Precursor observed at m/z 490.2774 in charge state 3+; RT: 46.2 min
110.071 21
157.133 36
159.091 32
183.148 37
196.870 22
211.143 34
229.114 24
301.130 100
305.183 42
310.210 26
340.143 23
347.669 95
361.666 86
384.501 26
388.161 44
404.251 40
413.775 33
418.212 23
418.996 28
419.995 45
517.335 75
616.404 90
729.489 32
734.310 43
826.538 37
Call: HYSPGTPLVLVGTK, probability 99%
PTMs: none
Elemental formula: C68H109N17O19
Precursor mass error: +1.2 ppm
Bond coverage: 8 of 13
Measured neutral mass: 1467.810 Da
Assignments:
immonium H 110.071
int(PL-28) 183.148
int(PL) 211.143
b2 301.130
y3 305.183
int(PLV) 310.210
b7-18^2+ 361.666
b3 388.161
y4 404.251
y8^2+ 413.775
b8-18^2+ 418.212
y5 517.335
y6 616.404
y7 729.489
y8 826.538

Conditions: Experimental condition: organism: Medusavirus; material: purified virus particles; extract: whole virion proteins, tryptic digest; genome: AP018495. The protease used was trypsin. The peptides were measured on Q Exactive Plus.